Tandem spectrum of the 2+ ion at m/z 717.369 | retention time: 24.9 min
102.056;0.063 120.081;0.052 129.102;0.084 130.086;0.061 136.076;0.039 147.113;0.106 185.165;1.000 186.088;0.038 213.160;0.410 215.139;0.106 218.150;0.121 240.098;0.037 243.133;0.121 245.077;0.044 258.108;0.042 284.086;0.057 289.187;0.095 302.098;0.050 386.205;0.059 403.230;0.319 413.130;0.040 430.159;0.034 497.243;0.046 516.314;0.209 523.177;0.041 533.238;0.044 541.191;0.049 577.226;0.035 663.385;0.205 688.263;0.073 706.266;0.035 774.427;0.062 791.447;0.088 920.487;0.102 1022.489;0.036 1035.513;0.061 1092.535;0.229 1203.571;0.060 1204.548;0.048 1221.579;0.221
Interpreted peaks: imm E at 102.056 | imm F at 120.081 | y1-H2O at 129.102 | y1-NH3 at 130.086 | y1 at 147.113 | a2 at 185.165 | internal NA at 186.088 | b2 at 213.160 | internal LE-CO at 215.139 | y2 at 218.150 | internal EQ-H2O at 240.098 | internal LE at 243.133 | internal N(deam)E at 245.077 | internal EQ at 258.108 | internal EGN(deam)-H2O at 284.086 | y3 at 289.187 | internal EGN(deam) at 302.098 | y4-NH3 at 386.205 | y4 at 403.230 | internal GN(deam)EQ at 430.159 | y5 at 516.314 | y6 at 663.385 | y7 at 791.447 | y8 at 920.487 | y9 at 1035.513 | y10 at 1092.535 | y11-H2O at 1203.571 | y11-NH3 at 1204.548 | y11 at 1221.579
Proposed peptide: VLEGN(deam)EQFINAAK - confident
PTMs: deamidation on N5
Chemical formula: C63H100N16O22
Matched intensity: 89%
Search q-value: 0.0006
Protein match: Trypsin (P00761)
Location: 65-77
Species: Sus scrofa
Observed mass: 1432.723 Da

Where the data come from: Digestion enzyme: trypsin. Measured on Q Exactive HF (HCD).